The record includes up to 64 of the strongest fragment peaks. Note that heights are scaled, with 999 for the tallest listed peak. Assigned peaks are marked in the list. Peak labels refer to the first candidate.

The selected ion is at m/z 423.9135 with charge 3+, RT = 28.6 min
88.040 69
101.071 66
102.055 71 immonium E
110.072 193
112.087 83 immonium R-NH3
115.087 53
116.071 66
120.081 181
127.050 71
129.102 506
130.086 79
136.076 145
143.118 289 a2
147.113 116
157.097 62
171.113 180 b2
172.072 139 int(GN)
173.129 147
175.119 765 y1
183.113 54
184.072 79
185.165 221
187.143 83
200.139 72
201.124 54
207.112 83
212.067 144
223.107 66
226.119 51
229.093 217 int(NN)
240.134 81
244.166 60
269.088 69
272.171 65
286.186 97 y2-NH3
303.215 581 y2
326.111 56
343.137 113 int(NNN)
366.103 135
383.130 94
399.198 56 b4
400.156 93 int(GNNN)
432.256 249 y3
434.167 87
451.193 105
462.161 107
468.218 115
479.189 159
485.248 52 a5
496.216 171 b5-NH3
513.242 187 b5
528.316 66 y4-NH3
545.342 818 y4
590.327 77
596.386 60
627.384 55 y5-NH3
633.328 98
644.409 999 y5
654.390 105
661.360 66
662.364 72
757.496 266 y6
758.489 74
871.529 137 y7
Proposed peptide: LGNNNIVLEKR
Confidence: 99%
Modifications: none
Mass error: -1.1 ppm
Measured neutral mass: 1268.719 Da
Residues whose order the peaks leave open: L1-G2

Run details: Protease used: trypsin. Tandem mass spectra were obtained on Q Exactive by means of HCD fragmentation.